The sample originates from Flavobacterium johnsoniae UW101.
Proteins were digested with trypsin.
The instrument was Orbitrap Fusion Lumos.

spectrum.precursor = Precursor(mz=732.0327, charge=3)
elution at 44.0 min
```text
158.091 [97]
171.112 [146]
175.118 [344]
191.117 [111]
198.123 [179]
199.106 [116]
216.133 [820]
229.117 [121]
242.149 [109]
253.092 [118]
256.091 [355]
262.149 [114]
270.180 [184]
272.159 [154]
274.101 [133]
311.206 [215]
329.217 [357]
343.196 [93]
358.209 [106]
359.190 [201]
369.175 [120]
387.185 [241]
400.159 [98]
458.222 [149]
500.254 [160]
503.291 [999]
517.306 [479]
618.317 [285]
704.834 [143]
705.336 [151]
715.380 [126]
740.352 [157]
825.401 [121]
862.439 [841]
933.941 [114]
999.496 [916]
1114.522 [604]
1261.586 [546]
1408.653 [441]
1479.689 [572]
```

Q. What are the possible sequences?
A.
1. SKIDTGIAFFDHMLDQISR, probability 99%

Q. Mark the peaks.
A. 158.091 is y1-NH3+, 171.112 is int GI, 175.118 is y1+, 198.123 is b2-H2O+, 199.106 is b2-NH3+, 216.133 is b2+, 229.117 is int ID, 242.149 is int QI, 253.092 is int DH, 256.091 is int DTG-H2O, 262.149 is y2+, 272.159 is int TGI, 274.101 is int DTG, 311.206 is b3-H2O+, 329.217 is b3+, 343.196 is int TGIA, 358.209 is y3-NH3+, 387.185 is int IDTG, 400.159 is int FDH, 500.254 is y8++, 503.291 is y4+, 618.317 is y5+, 704.834 is y11++, 705.336 is y11++ M+1, 740.352 is y12++, 825.401 is y14++, 862.439 is y7+, 999.496 is y8+, 1114.522 is y9+, 1261.586 is y10+, 1408.653 is y11+, 1479.689 is y12+

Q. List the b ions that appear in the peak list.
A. b2 and b3.

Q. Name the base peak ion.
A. At m/z 503.291: y4+, corresponding to the last 4 residues (QISR), charge 1+.

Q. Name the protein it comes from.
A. Histidine biosynthesis bifunctional protein HisB (hisB, A5FFX9), residues 213 to 231.